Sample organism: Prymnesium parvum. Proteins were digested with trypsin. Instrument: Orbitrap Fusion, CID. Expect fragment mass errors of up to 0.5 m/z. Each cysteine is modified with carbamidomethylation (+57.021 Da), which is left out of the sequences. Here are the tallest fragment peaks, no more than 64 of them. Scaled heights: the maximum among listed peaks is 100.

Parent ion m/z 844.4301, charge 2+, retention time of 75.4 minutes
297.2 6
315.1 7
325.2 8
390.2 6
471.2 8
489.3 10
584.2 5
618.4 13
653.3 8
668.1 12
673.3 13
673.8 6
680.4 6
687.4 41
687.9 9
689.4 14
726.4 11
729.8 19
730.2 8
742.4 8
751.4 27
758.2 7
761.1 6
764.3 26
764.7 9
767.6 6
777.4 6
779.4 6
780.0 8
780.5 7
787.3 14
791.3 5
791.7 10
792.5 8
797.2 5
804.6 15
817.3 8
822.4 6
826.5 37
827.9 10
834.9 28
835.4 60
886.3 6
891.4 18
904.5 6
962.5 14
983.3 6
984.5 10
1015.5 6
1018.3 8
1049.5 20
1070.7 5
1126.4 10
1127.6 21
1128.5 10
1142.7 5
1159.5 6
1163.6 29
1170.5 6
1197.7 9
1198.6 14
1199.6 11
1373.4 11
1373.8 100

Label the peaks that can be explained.
390.2 -> y4+, 489.3 -> y5+ +V, 618.4 -> y6+ +E, 804.6 -> y7+ +W, 891.4 -> y8+ +S, 962.5 -> y9+ +A, 1049.5 -> y10+ +S, 1163.6 -> y11+ +N, 1373.8 -> y13+ +PL, 687.4 -> y13++, 751.4 -> y14++ +Q, 315.1 -> b3+ +VSQ, 726.4 -> b7+, 1070.7 -> b10+ +ASW, 742.4 -> y14-H2O++, 297.2 -> b3-H2O+, 779.4 -> b8-H2O+, 780.5 -> b8-NH3+, 835.4 -> precursor-H2O++

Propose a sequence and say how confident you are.
VSQPLNSASWEVTAAK (0.99)

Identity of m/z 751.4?
m/z 751.4 is due to y14++, that is, the last 14 residues (QPLNSASWEVTAAK), charge 2+.

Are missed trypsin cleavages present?
There are none.

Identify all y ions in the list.
y4, y5, y6, y7, y8, y9, y10, y11, y13 and y14.

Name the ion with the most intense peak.
The identity of the m/z 1373.8 peak is y13+: the last 13 residues (PLNSASWEVTAAK), charge 1+.